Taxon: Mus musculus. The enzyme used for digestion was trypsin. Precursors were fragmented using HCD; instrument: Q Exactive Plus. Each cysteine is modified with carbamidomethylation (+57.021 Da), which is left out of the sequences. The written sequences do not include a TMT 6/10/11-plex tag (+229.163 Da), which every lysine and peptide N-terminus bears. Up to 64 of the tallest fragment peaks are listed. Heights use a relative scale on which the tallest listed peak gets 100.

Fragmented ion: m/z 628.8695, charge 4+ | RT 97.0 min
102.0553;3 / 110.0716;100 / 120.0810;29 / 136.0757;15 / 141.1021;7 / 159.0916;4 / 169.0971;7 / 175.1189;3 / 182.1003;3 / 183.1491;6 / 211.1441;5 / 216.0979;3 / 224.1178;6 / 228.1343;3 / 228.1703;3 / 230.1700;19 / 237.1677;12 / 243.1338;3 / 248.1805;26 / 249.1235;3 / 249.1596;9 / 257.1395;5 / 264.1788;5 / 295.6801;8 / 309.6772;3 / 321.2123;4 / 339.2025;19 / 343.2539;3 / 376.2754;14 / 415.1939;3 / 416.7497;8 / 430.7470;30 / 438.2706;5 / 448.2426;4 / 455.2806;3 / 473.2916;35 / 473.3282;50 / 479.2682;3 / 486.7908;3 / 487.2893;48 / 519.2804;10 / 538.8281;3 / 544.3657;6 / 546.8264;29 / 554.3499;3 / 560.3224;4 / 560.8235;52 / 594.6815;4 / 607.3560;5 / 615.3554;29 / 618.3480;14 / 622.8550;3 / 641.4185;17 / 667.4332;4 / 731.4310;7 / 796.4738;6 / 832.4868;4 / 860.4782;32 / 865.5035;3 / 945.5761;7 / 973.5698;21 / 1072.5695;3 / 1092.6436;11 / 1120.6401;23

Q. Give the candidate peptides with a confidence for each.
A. AM[Oxidation]AVLEPLQVVITNFPAPK
Assignment confidence: firm

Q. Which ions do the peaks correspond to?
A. 376.2754 [y1]; 473.3282 [y2]; 237.1677 [y2^2+]; 544.3657 [y3]; 641.4185 [y4]; 321.2123 [y4^2+]; 448.2426 [b2]; 519.2804 [b3]; 618.3480 [b4]; 731.4310 [b5]; 860.4782 [b6]; 455.2806 [b3-CH4SO]; 554.3499 [b4-CH4SO]; 667.4332 [b5-CH4SO]; 796.4738 [b6-CH4SO]; 339.2025 [int. PLQ]; 438.2706 [int. PLQV]; 102.0553 [imm. E]; 120.0810 [imm. F]; 230.1700 [cleaved tag]